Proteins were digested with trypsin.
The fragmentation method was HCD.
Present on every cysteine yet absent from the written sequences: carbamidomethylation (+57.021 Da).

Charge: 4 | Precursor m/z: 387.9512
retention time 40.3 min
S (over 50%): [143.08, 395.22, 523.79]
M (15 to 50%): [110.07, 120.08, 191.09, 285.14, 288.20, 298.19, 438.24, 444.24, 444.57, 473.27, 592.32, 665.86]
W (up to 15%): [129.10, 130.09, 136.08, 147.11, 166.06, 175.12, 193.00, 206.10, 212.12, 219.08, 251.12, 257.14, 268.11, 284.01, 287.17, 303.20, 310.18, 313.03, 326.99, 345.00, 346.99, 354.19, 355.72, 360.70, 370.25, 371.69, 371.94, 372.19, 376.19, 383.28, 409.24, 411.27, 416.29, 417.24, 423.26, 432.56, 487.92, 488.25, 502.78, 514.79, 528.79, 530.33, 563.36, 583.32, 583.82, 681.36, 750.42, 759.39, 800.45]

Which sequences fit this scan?
1. SMFHTQMRIELR, almost certain, 99%

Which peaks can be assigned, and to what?
523.79,y8 2+
395.22,y9 3+
592.32,y9 2+
285.14,int FH
191.09,a2
288.20,y2
120.08,Imm-F
444.57,y10 3+ 13C
444.24,y10 3+
110.07,Imm-H
473.27,y7 2+
665.86,y10 2+
175.12,y1
583.82,y9-H2O 2+ 13C
583.32,y9-H2O 2+
409.24,y6 2+
257.14,int FH-CO
514.79,y8-H2O 2+
488.25,y11 3+ 13C
487.92,y11 3+
417.24,y3
530.33,y4
219.08,b2
800.45,y6-NH3

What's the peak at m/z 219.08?
That's b2 at m/z 219.08, in other words the first 2 residues (SM), charge 1+.

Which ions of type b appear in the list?
b2.

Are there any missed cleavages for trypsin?
1 (after R8).